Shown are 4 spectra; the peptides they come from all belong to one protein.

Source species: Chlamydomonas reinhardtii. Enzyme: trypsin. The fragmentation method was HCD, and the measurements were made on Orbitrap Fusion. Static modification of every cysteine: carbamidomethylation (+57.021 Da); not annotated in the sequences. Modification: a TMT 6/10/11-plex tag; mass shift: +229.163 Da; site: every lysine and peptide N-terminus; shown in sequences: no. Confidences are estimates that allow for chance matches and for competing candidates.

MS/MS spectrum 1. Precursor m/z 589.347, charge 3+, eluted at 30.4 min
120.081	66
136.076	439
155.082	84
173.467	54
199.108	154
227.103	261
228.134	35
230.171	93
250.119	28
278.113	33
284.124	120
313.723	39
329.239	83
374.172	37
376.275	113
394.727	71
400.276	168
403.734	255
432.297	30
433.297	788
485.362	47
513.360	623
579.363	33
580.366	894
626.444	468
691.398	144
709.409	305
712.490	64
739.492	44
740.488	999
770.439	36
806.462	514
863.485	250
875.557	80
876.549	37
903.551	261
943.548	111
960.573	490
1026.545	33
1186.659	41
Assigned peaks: 120.081: imm(F), 136.076: imm(Y), 155.082: internal GP, 199.108: internal PE-CO, 227.103: internal PE, 228.134: internal IN, 230.171: tag ion, 250.119: internal NY-CO, 278.113: internal NY, 284.124: internal GPE, 329.239: b1, 374.172: internal PEF, 376.275: y1, 394.727: y5-H2O^2, 400.276: b2, 403.734: y5^2, 433.297: y2, 485.362: a3, 513.360: b3, 580.366: y3, 626.444: b4, 691.398: y4-H2O, 709.409: y4, 712.490: a5, 740.488: b5, 806.462: y5, 863.485: y6, 875.557: a6, 903.551: b6, 943.548: b7-NH3, 960.573: b7, 1026.545: y7, 1186.659: b9
Top candidate: VALINYGPEFGK, probability 0.99

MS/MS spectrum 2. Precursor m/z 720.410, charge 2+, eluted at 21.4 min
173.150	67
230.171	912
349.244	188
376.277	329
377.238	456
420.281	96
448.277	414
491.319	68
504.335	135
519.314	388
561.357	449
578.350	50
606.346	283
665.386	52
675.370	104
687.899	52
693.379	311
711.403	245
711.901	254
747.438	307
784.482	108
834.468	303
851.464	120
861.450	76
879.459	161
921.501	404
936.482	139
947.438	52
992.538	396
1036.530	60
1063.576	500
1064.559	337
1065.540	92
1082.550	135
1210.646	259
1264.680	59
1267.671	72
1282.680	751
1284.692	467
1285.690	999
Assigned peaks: 230.171: tag ion, 349.244: a1, 376.277: y1, 377.238: b1, 420.281: a2, 448.277: b2, 491.319: a3, 504.335: y2, 519.314: b3, 561.357: y3, 578.350: a4, 606.346: b4, 665.386: a5, 675.370: b5-H2O, 693.379: b5, 711.403: precursor-H2O^2, 711.901: precursor-NH3^2, 747.438: y4, 834.468: y5, 851.464: a6, 861.450: b6-H2O, 879.459: b6, 921.501: y6, 936.482: b7, 992.538: y7, 1063.576: y8
Top candidate: FAASSWGQK, probability 0.99

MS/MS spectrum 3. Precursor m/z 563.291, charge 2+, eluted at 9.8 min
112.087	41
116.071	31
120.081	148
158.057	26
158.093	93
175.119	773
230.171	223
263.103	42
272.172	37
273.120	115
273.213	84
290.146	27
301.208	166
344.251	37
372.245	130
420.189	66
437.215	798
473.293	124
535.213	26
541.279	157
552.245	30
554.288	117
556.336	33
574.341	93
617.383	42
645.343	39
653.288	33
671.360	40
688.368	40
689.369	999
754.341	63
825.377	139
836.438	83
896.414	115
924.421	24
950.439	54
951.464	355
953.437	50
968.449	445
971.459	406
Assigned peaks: 112.087: imm(R-NH3), 120.081: imm(F), 158.093: y1-NH3, 175.119: y1, 230.171: tag ion, 263.103: internal DF, 273.120: y2-NH3, 273.213: a1, 290.146: y2, 301.208: b1, 344.251: a2, 372.245: b2, 420.189: y3-NH3, 437.215: y3, 473.293: b3, 535.213: y4-NH3, 552.245: y4, 554.288: precursor-H2O^2, 556.336: b4-H2O, 574.341: b4, 653.288: y5, 671.360: b5-H2O, 689.369: b5, 754.341: y6, 825.377: y7, 836.438: b6, 951.464: b7
Top candidate: AATTDFDR, probability 0.99

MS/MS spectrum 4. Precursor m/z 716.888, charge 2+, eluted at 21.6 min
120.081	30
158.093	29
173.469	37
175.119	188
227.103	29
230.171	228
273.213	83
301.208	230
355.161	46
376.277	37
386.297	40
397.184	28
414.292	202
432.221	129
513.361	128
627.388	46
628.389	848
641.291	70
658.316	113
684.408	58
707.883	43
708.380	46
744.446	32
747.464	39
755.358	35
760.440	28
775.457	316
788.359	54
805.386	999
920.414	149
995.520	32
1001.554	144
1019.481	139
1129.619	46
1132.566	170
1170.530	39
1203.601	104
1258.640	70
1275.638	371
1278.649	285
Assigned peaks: 120.081: imm(F), 158.093: y1-NH3, 175.119: y1, 227.103: internal PE, 230.171: tag ion, 273.213: a1, 301.208: b1, 355.161: internal PEQ, 386.297: a2, 414.292: b2, 432.221: y3, 513.361: b3, 628.389: b4, 641.291: y5-NH3, 658.316: y5, 707.883: precursor-H2O^2, 708.380: precursor-NH3^2, 747.464: a5, 775.457: b5, 788.359: y6-NH3, 805.386: y6, 920.414: y7, 1001.554: b7, 1019.481: y8, 1129.619: b8, 1132.566: y9
Top candidate: ALVDFPEQER, probability 0.99

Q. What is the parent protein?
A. Large ribosomal subunit protein eL14 domain-containing protein (CHLRE_17g701200v5, A8IQE3).

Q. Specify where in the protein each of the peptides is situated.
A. VALINYGPEFGK (12-23), ALVDFPEQER (36-45), FAASSWGQK (84-92), AATTDFDR (100-107).

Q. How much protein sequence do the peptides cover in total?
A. 28% of the protein: 39 of 137 residues.